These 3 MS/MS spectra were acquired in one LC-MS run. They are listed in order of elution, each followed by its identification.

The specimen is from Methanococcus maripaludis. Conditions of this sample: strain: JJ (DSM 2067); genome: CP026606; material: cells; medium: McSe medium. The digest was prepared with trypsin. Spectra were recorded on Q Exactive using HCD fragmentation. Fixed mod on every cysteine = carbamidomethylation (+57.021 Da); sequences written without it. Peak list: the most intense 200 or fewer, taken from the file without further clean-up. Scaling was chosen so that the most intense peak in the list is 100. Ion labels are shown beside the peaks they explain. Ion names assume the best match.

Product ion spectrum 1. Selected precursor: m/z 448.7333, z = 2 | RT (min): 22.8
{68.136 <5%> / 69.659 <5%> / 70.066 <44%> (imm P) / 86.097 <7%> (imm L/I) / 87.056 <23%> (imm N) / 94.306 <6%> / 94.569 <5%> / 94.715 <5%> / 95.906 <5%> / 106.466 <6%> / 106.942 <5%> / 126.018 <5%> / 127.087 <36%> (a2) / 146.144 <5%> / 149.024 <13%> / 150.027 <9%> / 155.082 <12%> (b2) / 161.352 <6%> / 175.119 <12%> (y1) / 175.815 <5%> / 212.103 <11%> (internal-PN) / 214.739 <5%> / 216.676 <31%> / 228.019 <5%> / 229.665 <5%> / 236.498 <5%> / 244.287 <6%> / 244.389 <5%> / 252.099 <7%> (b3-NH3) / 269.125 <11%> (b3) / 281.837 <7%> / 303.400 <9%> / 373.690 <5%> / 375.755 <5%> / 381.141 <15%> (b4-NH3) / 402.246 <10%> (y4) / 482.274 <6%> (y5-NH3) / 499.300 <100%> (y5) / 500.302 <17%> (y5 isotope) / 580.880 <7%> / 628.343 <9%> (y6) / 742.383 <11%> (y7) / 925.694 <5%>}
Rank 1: GPNEPGGIR
Posterior probability: 0.99
Close rivals: nothing close
Calculated monoisotopic mass: 895.4512 Da
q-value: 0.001

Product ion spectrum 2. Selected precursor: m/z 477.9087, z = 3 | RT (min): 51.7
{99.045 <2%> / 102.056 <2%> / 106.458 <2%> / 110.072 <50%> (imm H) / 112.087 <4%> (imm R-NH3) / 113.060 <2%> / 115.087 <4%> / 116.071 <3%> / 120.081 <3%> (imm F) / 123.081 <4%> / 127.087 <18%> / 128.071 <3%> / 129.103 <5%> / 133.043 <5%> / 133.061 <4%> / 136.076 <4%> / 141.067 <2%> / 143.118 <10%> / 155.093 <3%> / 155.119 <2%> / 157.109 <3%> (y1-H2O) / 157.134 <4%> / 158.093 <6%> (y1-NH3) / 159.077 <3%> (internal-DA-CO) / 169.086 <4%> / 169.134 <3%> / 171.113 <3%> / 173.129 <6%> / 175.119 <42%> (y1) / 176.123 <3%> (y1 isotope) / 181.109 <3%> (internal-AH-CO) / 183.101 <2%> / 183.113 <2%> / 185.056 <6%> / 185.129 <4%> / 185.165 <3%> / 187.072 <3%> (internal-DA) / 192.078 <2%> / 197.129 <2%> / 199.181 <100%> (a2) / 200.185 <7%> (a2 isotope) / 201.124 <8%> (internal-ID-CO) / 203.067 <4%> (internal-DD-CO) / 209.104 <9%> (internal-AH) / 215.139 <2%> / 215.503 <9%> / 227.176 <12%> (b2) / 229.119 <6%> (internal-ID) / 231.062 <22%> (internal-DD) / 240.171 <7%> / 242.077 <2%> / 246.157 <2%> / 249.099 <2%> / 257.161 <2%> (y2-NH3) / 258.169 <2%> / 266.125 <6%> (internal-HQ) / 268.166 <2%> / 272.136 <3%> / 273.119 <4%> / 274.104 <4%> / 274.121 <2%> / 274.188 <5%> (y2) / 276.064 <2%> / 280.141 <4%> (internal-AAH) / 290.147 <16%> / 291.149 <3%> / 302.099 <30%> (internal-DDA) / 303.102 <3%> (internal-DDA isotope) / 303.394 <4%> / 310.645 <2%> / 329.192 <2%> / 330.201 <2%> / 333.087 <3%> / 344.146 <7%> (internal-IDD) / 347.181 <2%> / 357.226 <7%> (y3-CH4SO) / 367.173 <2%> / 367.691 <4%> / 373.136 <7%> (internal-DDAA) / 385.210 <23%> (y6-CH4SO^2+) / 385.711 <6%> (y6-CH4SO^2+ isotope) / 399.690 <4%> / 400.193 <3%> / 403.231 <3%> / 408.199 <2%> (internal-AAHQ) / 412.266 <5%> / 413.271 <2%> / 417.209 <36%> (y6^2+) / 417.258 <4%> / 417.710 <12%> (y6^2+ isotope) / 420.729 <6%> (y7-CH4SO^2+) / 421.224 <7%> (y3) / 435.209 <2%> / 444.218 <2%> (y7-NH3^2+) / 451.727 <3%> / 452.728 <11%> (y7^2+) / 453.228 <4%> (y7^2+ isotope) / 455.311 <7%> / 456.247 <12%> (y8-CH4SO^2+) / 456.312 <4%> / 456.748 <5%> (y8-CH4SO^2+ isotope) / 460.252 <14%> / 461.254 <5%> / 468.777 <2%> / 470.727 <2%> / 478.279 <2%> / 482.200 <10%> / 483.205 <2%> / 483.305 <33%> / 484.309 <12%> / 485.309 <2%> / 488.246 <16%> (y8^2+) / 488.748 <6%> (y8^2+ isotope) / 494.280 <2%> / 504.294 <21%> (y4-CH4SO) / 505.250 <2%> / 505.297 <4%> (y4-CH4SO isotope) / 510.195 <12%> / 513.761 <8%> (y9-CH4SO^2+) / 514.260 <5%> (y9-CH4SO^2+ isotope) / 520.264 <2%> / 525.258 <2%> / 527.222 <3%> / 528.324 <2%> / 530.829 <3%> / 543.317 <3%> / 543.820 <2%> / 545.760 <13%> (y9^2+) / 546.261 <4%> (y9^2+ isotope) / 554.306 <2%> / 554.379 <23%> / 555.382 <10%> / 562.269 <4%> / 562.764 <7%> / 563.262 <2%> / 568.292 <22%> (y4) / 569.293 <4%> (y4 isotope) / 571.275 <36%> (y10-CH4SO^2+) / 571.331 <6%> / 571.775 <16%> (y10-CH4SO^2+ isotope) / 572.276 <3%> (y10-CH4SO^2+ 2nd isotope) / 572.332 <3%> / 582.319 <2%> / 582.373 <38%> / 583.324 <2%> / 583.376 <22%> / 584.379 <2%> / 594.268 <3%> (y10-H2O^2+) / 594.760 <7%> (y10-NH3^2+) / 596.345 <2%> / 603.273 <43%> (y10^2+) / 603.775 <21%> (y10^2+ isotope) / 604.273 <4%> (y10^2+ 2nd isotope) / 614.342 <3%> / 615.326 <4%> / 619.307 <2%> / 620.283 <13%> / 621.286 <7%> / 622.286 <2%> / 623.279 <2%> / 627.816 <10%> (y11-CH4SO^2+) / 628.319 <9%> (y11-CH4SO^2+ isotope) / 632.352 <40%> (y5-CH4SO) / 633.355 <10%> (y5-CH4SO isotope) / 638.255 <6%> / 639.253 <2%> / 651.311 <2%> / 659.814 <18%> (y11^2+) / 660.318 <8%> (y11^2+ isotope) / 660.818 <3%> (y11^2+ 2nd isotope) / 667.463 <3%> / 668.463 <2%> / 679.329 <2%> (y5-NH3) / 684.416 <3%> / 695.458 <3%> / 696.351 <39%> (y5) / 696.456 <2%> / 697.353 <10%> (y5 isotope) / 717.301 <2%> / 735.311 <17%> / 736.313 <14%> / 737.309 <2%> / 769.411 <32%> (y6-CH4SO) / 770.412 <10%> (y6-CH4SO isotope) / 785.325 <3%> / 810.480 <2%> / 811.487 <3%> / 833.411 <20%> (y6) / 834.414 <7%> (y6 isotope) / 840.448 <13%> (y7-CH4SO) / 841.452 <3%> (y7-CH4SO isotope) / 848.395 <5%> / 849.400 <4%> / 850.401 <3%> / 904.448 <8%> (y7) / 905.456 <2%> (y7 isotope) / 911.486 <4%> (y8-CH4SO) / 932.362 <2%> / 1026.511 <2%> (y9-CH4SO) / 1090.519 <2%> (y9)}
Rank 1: LIDDAAHQFM[Oxidation]VR
Posterior probability: 0.99
Close rivals: nothing close
Calculated monoisotopic mass: 1430.6976 Da
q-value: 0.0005
Probable co-eluting peptide: RIAAAVLDCGIDR, charge 3, m/z 477.26; its peaks: y2 (290.147) | y3 (403.231) | b4 (412.266) | y4 (460.252) | b5 (483.305) | b6 (582.373) | y5 (620.283) | b7 (695.458) | y6 (735.311) | b8 (810.480) | y7 (848.395)

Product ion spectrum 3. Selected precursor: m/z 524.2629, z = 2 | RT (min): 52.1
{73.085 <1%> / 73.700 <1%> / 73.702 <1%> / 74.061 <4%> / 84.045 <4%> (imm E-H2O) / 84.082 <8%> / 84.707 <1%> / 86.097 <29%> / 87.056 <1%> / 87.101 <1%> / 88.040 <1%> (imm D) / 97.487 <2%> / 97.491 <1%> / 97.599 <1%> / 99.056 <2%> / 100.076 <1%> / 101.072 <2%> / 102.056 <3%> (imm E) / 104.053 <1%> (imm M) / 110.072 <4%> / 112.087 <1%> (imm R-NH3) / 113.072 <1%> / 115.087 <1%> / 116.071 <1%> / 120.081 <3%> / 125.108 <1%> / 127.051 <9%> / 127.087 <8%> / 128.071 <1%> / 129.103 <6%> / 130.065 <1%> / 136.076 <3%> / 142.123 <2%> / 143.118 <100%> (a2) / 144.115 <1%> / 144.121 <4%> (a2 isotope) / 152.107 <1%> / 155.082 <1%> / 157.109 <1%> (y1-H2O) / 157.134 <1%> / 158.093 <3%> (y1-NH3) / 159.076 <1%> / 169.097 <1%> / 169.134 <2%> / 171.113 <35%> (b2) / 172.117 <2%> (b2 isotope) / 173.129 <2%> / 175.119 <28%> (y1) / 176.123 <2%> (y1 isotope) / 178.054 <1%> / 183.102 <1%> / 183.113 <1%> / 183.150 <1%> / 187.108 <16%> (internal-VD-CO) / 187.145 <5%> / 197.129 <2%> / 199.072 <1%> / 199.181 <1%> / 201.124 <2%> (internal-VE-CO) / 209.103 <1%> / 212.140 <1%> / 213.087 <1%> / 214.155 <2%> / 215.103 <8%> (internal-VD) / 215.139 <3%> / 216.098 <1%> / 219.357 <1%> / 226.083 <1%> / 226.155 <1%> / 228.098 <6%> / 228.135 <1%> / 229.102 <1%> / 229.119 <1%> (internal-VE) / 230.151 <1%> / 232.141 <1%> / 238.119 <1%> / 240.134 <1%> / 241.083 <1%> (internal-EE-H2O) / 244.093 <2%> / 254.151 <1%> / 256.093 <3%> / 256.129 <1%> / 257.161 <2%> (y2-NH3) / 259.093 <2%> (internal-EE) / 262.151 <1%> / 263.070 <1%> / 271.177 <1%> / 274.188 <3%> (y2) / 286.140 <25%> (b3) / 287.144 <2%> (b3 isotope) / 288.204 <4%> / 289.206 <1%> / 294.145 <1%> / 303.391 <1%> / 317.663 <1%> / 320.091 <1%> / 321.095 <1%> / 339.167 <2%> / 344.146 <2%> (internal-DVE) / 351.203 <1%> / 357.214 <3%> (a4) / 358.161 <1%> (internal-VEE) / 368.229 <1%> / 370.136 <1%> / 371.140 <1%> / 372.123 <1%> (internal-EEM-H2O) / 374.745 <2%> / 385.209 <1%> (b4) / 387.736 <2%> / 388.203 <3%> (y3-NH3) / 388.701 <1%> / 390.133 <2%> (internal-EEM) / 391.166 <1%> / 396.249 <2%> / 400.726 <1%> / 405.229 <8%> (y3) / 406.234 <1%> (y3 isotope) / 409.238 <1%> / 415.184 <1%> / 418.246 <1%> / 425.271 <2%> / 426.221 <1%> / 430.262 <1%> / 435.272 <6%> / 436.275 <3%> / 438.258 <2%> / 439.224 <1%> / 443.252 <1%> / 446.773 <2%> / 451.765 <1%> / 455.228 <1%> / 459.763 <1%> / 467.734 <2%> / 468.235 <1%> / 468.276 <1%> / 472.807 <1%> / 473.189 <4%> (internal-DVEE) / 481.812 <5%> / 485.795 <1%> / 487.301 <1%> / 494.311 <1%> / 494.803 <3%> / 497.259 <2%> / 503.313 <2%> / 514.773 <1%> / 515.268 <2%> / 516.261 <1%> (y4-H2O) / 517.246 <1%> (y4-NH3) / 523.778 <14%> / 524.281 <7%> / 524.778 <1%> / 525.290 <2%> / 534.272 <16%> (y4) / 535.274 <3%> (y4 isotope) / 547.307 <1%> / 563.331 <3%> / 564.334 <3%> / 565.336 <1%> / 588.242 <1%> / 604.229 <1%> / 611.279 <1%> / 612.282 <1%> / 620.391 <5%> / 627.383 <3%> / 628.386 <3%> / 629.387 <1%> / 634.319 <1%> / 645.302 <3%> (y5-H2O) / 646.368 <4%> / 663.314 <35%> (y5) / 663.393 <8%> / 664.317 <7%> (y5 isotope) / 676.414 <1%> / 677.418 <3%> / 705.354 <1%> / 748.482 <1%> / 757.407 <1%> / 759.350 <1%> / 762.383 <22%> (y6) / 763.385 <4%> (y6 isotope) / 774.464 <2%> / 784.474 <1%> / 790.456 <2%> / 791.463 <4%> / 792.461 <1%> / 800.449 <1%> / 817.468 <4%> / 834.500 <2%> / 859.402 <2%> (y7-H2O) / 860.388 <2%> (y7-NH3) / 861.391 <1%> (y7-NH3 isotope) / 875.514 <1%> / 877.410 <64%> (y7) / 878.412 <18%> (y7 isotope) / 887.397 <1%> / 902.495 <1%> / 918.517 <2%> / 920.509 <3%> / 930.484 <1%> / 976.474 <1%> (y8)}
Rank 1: AVDVEEMVR
Posterior probability: 0.99
Close rivals: nothing close
Calculated monoisotopic mass: 1046.5066 Da
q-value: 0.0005